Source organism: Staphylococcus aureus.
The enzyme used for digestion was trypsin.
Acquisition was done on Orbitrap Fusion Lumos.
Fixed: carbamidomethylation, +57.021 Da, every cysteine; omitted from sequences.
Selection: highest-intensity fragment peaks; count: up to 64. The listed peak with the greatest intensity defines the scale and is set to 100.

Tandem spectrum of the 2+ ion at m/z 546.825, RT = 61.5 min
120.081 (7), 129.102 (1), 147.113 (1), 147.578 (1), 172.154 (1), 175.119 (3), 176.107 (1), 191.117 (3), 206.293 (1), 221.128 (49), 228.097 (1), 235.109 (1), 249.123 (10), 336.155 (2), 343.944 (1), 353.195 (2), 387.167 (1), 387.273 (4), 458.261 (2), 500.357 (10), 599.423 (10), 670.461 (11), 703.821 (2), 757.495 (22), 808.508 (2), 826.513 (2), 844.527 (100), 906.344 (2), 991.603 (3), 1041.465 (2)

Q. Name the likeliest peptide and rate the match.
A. TFSSAVLVIR (0.99)

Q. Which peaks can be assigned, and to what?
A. 120.08 (imm(F)); 175.12 (y1); 221.13 (a2); 235.11 (int. FS); 249.12 (b2); 336.16 (b3); 387.27 (y3); 500.36 (y4); 599.42 (y5); 670.46 (y6); 757.50 (y7); 826.51 (y8-18); 844.53 (y8); 991.60 (y9)

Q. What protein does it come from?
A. Cysteine ABC transporter, substrate-binding protein (E1948_02165, A0AAE8P9K4), residues 117 to 126 (not unique: other genes encoding it, 7).

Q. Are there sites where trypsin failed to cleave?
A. Zero missed sites.